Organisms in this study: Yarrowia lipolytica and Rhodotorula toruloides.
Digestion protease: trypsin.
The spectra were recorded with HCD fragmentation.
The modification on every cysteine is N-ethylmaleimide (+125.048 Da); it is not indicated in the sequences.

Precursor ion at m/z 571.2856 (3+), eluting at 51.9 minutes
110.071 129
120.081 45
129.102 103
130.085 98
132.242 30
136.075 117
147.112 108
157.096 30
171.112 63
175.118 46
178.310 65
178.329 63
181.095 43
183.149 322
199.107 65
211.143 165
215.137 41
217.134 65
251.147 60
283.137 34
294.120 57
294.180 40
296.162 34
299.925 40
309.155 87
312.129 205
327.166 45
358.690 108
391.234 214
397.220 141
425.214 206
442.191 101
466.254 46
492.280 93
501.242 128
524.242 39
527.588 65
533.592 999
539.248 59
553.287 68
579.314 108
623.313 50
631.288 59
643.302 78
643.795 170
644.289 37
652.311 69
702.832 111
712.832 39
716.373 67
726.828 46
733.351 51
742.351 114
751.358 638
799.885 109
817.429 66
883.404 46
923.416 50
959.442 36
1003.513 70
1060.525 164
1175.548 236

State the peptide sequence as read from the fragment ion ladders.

Precursor: m/z 571.2856; charge: 3+; neutral mass: 1710.835 Da.

y ions in order from the C-terminus, measured from water plus a proton (19.018):
y1 147.112: +128.094 = K
y2 294.180: +147.068 = F
y3 391.234: +97.054 = P
y4 492.280: +101.046 = T
y5 579.314: +87.034 = S
y6 716.373: +137.059 = H
y7 817.429: +101.056 = T
y8 1003.513: +186.084 = W
y9 1060.525: +57.012 = G
y10 1175.548: +115.023 = a gap consistent with D
Remaining mass between the last y ion and MH+: 536.29 = an unresolved gap

Sequence with mass gaps: (536.29 Da)(115.023 Da)GWTHSTPFK.

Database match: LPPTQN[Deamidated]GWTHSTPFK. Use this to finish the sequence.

536.29: LPPTQ, 536.296 by calculation
115.023: N[Deamidated], 115.027 by calculation
Peptide mass: 1710.837 Da (calculated).

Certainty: 99%
Labelled peaks:
- 110.071: imm H
- 120.081: imm F
- 129.102: y1-H2O
- 130.085: y1-NH3
- 147.112: y1
- 171.112: int. PT-CO
- 183.149: a2
- 199.107: int. PT
- 211.143: b2
- 294.180: y2
- 296.162: int. PPT
- 309.155: int. PTQ-H2O
- 327.166: int. PTQ
- 358.690: y6(2+)
- 391.234: y3
- 442.191: int. PTQN[Deamidated]
- 492.280: y4
- 501.242: y13(3+)
- 533.592: y14(3+)
- 539.248: int. PPTQN[Deamidated]
- 579.314: y5
- 643.302: y11-H2O(2+)
- 643.795: y11-NH3(2+)
- 652.311: y11(2+)
- 702.832: y12(2+)
- 716.373: y6
- 742.351: y13-H2O(2+)
- 751.358: y13(2+)
- 799.885: y14(2+)
- 817.429: y7
- 1003.513: y8
- 1060.525: y9
- 1175.548: y10